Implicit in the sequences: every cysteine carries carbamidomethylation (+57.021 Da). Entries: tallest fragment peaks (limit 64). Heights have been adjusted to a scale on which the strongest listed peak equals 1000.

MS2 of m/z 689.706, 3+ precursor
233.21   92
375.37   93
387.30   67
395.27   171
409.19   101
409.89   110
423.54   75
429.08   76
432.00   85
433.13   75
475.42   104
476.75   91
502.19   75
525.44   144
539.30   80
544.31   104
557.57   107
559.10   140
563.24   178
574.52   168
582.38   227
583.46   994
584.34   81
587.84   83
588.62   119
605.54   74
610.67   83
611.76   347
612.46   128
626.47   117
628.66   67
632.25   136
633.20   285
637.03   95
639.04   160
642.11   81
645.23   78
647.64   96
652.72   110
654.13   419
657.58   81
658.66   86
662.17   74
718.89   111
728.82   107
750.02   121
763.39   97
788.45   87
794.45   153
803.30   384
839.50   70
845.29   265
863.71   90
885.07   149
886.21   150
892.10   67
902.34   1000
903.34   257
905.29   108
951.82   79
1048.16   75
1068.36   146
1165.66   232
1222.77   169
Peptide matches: unknown

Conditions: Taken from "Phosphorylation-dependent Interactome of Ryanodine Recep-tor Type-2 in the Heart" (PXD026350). The sample under study is from Mus musculus. Recorded for this sample: material: heart ventricle lysate. Digestion of the proteins employed trypsin. Spectra were recorded on LTQ Orbitrap Discovery using CID fragmentation. Fragments were measured at unit resolution, so match them within 0.5 m/z.